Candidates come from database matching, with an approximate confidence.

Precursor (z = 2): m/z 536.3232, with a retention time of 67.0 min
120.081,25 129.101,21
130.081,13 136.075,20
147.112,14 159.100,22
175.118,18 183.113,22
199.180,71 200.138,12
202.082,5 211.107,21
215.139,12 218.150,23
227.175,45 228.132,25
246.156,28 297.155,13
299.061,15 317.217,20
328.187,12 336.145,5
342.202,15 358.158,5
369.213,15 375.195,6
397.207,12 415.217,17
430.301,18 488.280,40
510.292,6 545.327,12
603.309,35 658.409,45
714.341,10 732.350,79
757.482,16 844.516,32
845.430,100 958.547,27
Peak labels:
147.112  y1
218.150  y2
317.217  y3
430.301  y4
545.327  y5
658.409  y6
757.482  y7
844.516  y8
958.547  y9
228.132  b2
129.101  y1-H2O
211.107  b2-NH3
297.155  b3-H2O
397.207  b4-NH3
510.292  b5-NH3
200.138  a2
328.187  internal VLD
342.202  internal LDI
415.217  internal SVLD
Assignment: INSVLDIVAK
Confidence: secure
Formula: C48H86N12O15
Theoretical neutral mass: 1070.6336 Da
Backbone bonds with an ion: 9 of 9
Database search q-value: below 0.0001
Protein's organism: Mus musculus
Precursor neutral mass: 1070.632 Da

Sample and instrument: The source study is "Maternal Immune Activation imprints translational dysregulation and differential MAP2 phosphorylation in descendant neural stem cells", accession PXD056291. The biological source of the sample is Mus musculus. The sample: material: neural stem cell line from fetal forebrain. Digestion enzyme: trypsin. Instrument for these spectra: Q Exactive.